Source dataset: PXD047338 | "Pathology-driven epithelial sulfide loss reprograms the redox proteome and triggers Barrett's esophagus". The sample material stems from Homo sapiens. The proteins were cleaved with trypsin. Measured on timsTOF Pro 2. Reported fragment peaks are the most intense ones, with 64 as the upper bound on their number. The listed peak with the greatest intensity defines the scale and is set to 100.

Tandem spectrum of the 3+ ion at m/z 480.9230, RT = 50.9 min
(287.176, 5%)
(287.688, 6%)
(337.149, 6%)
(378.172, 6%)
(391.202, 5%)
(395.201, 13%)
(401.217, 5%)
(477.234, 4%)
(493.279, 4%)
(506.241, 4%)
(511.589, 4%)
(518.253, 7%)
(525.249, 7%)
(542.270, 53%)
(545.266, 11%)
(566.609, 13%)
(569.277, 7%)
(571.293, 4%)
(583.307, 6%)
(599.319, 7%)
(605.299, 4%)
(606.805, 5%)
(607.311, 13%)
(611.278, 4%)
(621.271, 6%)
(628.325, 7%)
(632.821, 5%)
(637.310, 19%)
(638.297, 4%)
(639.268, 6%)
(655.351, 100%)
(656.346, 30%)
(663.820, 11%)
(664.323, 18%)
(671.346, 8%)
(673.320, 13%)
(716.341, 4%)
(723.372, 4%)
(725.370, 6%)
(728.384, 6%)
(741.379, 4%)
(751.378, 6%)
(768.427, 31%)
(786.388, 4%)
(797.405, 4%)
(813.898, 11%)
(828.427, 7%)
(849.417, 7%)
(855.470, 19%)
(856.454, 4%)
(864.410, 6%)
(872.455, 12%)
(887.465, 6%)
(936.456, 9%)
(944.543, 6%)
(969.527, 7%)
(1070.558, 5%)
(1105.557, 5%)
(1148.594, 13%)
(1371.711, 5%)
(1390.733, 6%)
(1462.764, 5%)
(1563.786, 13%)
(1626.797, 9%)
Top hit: QNKTNSILFYGR, confident
Modified residues: none
Chemical formula: C64H101N19O19
Calculated monoisotopic mass: 1439.7521 Da
Mass error: -3.4 ppm
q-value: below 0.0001
Observed mass: 1439.747 Da
Fragment ions: y3-NH3 = 378.172 | y3 = 395.201 | y4-NH3 = 525.249 | y4 = 542.270 | y5 = 655.351 | b6 = 673.320 | y6 = 768.427 | y7 = 855.470 | y9 = 1070.558